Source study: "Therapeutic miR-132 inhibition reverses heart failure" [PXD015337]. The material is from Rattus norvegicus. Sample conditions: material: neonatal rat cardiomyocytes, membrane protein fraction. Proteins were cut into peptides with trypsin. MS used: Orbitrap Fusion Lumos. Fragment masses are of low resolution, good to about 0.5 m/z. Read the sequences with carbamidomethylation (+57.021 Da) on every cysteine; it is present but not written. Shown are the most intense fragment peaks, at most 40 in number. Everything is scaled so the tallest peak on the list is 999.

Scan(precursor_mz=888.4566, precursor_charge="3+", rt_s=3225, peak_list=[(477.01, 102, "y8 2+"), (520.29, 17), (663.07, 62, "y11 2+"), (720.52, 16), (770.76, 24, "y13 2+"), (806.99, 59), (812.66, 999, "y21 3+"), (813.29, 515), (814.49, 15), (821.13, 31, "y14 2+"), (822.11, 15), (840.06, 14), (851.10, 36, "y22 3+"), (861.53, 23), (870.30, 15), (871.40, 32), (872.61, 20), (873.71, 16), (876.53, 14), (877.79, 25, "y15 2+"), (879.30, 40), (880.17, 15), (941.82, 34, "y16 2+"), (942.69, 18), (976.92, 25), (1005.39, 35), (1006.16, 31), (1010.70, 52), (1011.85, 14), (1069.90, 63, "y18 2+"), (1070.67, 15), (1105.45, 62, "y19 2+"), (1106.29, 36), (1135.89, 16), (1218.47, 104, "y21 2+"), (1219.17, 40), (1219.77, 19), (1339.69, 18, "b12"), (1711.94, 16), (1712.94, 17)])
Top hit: LDPEAQQQLTTNPFQPGPEQLRR (0.90)
Modifications: none
Elemental formula: C115H183N35O38
Monoisotopic mass: 2662.3463 Da
Matched intensity: 57%
Bonds covered: 10 of 22
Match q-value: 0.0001
Taxon: Rattus norvegicus
Measured neutral mass: 2662.348 Da
Order not shown by the fragments: P3-E4, T11-N12, P13-Q15, P16-R23